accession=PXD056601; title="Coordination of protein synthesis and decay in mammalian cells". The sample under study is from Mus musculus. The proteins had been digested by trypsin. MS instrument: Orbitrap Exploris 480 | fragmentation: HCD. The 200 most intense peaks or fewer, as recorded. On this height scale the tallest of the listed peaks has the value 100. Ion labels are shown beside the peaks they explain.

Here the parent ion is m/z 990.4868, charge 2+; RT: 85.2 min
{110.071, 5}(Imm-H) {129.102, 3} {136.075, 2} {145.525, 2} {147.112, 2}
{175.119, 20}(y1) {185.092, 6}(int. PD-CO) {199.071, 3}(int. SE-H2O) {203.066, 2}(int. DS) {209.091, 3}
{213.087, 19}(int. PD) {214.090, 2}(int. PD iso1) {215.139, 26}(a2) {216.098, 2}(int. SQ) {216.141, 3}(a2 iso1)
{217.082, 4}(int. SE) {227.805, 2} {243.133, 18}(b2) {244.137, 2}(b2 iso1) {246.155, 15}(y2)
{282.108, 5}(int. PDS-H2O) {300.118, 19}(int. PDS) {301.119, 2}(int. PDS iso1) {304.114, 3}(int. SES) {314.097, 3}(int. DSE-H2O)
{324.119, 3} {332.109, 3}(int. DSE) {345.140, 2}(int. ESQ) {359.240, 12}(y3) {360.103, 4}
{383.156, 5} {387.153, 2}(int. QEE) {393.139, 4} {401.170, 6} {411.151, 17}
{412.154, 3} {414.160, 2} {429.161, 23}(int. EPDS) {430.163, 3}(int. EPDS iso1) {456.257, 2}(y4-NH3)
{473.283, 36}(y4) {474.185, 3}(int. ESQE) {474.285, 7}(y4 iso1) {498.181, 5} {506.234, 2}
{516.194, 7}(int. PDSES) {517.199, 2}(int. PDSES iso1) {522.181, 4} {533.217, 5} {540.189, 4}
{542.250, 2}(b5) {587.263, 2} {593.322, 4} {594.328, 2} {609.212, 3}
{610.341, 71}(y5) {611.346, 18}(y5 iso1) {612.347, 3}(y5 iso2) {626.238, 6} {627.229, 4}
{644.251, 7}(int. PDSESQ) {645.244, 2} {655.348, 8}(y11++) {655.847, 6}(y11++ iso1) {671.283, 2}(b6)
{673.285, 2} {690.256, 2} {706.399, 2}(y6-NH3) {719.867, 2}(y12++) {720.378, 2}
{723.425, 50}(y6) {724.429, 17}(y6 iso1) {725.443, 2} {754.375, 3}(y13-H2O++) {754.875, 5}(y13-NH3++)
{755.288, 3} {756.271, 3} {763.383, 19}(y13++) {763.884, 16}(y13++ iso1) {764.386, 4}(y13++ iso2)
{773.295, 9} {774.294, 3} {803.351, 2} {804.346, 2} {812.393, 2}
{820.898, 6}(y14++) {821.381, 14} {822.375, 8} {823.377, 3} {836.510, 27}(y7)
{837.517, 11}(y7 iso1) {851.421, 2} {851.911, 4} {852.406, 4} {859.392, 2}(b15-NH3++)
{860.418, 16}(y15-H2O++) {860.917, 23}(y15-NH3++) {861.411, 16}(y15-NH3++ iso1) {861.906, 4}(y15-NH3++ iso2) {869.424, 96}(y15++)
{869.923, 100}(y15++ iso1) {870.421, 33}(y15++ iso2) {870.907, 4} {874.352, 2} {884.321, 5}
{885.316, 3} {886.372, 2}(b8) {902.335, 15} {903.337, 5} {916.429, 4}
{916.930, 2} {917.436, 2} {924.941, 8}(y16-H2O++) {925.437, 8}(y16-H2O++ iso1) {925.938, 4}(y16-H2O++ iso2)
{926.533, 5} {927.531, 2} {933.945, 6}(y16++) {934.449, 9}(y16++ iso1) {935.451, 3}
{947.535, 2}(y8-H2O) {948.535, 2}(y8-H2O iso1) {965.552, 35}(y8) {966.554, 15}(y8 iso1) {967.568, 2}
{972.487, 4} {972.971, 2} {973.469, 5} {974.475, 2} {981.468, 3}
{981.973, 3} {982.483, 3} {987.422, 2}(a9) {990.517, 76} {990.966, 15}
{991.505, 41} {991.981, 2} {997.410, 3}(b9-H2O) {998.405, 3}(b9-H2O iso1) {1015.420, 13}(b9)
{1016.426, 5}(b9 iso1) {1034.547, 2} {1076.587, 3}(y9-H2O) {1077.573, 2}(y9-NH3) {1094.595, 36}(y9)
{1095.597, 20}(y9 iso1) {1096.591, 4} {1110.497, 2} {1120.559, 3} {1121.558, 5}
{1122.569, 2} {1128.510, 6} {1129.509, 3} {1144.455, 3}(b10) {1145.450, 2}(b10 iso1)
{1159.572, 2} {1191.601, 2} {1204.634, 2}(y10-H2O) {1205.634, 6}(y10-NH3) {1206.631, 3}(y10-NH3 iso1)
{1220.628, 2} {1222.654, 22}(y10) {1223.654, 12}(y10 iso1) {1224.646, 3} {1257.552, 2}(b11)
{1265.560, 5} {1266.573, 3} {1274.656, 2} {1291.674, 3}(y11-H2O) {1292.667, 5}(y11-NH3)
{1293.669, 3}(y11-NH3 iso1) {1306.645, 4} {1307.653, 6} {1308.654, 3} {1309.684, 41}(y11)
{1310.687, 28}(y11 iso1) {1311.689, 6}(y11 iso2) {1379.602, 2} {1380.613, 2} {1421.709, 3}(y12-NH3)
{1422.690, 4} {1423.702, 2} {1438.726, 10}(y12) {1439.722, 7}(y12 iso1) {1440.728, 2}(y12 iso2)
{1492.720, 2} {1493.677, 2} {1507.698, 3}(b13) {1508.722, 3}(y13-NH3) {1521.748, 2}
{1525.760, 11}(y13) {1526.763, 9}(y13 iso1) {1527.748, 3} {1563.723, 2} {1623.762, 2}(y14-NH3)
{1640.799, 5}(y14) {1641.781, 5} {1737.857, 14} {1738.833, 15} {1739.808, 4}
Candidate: IEPDSESQEEIIHNIAR - confident, 99%
Mods: none | Elemental formula: C83H134N24O32 | Calculated mass: 1978.9596 Da | Error: -0.3 ppm | Bonds covered: 16 of 16 | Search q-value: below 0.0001 | Protein: BH3-interacting domain death agonist (Bid, P70444) | Residues: 72-88 | Species: Mus musculus